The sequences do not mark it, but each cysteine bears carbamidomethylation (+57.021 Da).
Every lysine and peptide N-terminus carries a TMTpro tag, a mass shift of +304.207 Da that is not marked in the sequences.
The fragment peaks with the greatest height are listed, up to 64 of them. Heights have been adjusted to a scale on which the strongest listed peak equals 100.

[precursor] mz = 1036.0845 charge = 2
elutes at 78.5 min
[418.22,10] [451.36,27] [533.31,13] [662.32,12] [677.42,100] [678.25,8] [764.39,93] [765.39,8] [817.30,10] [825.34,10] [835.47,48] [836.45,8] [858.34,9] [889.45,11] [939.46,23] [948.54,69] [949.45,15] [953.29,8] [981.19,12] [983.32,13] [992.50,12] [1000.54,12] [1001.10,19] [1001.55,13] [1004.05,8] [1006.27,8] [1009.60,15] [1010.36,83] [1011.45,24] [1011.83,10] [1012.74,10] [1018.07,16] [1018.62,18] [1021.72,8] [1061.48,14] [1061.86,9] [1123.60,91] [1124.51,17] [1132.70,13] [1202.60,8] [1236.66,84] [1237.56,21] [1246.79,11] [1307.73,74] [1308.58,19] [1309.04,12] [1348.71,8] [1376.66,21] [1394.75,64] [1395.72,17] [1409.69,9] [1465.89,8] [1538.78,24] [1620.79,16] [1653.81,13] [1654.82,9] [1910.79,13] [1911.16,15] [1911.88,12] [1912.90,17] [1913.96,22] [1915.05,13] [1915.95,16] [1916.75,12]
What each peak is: [(451.36, "y1"), (677.42, "y3"), (764.39, "y4"), (835.47, "y5"), (948.54, "y6"), (1132.70, "y8"), (1246.79, "y9"), (1409.69, "y10"), (1538.78, "y11"), (1653.81, "y12"), (418.22, "b1"), (533.31, "b2"), (662.32, "b3"), (825.34, "b4"), (939.46, "b5"), (1010.36, "b6"), (1123.60, "b7"), (1236.66, "b8"), (1307.73, "b9"), (1394.75, "b10"), (1620.79, "b12"), (992.50, "b6-H2O"), (1376.66, "b10-H2O"), (678.25, "y3 isotope"), (765.39, "y4 isotope"), (836.45, "y5 isotope"), (949.45, "y6 isotope"), (1011.45, "b6 isotope"), (1124.51, "b7 isotope"), (1237.56, "b8 isotope"), (1308.58, "b9 isotope"), (1395.72, "b10 isotope"), (1654.82, "y12 isotope")]
Top hit: IDEYNAILASPEK
Certainty: very strong, 99%
Mods: only the fixed ones
Error: +2.4 ppm
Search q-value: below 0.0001
From protein: DNA gyrase subunit A (gyrA, A0A291QC50)
Location: 469-481
Protein's organism: Streptomyces formicae
Residues the ladder does not order: P11-E12

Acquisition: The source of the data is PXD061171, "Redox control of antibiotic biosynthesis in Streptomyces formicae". The biological source of the sample is Streptomyces formicae. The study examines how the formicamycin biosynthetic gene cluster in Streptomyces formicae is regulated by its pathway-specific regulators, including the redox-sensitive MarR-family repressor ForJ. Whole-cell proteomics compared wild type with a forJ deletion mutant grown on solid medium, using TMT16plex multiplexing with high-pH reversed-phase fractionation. Recorded for this sample: material: whole-cell biomass; medium: SFM agar; time: 5 days growth. Protease: trypsin. The mass spectrometer used was Orbitrap Eclipse, with CID as the fragmentation method. Expect fragment mass errors of up to 0.5 m/z.